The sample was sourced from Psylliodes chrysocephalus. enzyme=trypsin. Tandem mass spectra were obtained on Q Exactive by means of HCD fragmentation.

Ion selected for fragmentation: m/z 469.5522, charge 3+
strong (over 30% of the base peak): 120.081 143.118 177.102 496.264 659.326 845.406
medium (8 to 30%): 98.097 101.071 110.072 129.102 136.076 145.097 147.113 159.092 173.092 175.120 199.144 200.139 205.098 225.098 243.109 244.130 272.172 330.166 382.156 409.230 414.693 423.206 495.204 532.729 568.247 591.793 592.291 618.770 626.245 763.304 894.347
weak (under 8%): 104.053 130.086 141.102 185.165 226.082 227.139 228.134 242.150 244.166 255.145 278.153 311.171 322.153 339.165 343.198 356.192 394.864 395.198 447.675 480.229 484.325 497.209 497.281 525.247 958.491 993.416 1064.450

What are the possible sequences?
[+57.0215]-ITAAVMHMGC[+57.0215]MK
Chance of being right: 85%
Alternative assignments: none of these (prob. 15%)

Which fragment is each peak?
147.11 = y1; 278.15 = y2; 495.20 = y4; 626.25 = y5; 763.30 = y6; 382.16 = y6 2+; 894.35 = y7; 447.68 = y7 2+; 993.42 = y8; 497.21 = y8 2+; 1064.45 = y9; 532.73 = y9 2+; 568.25 = y10 2+; 618.77 = y11 2+; 343.20 = b3; 129.10 = y1-H2O; 130.09 = y1-NH3; 143.12 = a1; 244.17 = a2; 242.15 = int AAV; 244.13 = int TAA; 104.05 = immonium M; 110.07 = immonium H

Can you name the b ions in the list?
b3.

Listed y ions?
y1, y2, y4, y5, y6, y7, y8, y9, y10 and y11.

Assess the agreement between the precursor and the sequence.
The m/z should be 469.5519 in theory, so the error is +0.7 ppm.

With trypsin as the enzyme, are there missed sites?
Missed cleavages: none.